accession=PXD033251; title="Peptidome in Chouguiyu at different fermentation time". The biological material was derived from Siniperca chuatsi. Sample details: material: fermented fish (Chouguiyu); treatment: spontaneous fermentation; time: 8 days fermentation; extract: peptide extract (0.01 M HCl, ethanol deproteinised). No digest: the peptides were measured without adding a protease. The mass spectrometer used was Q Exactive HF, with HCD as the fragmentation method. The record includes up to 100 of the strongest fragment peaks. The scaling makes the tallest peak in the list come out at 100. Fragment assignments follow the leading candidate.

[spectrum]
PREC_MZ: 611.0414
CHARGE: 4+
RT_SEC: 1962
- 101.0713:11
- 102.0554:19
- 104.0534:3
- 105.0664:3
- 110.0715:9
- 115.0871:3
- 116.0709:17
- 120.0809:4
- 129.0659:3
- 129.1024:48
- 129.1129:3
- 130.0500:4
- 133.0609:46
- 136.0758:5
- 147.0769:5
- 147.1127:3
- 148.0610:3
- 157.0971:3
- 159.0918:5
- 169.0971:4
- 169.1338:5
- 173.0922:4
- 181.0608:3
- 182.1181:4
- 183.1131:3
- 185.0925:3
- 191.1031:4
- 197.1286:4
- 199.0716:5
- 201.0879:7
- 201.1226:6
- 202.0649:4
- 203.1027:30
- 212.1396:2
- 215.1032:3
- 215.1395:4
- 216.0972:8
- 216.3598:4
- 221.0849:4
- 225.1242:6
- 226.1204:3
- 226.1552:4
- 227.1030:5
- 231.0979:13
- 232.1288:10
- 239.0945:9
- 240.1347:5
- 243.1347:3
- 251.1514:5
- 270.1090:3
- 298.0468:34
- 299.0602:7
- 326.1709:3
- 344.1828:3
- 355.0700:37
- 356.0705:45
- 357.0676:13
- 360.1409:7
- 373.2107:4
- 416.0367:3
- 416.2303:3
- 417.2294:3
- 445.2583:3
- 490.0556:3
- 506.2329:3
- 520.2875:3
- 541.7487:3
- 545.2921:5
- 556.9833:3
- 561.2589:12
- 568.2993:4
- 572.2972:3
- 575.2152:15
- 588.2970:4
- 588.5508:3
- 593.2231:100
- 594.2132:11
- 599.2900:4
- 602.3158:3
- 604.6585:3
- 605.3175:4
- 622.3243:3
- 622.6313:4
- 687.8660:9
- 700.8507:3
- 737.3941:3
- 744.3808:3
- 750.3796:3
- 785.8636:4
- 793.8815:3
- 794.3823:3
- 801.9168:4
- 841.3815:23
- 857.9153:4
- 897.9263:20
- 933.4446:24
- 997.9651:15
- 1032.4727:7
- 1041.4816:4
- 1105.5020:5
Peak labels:
m/z 133.0609: y1
m/z 232.1288: y2
m/z 622.3243: b5
m/z 506.2329: b8(2+)
m/z 541.7487: b9(2+)
m/z 841.3815: b14(2+)
m/z 561.2589: b14(3+)
m/z 897.9263: b15(2+)
m/z 933.4446: b16(2+)
m/z 622.6313: b16(3+)
m/z 997.9651: b17(2+)
m/z 1041.4816: b18(2+)
m/z 1105.5020: b19(2+)
m/z 215.1032: y2-NH3
m/z 1032.4727: b18-H2O(2+)
m/z 101.0713: Q immonium
m/z 102.0554: E immonium
m/z 104.0534: M immonium
m/z 110.0715: H immonium
m/z 129.1129: R immonium
Best match: KVQHEMEEAQERADIAESQVN (high)
Calculated monoisotopic mass: 2440.1289 Da
Error: +3.1 ppm
Explained intensity: 26%
Backbone bonds with an ion: 10 of 20
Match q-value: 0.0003
Residues whose order the peaks leave open: K1-E5, M6-E8, Q10-D14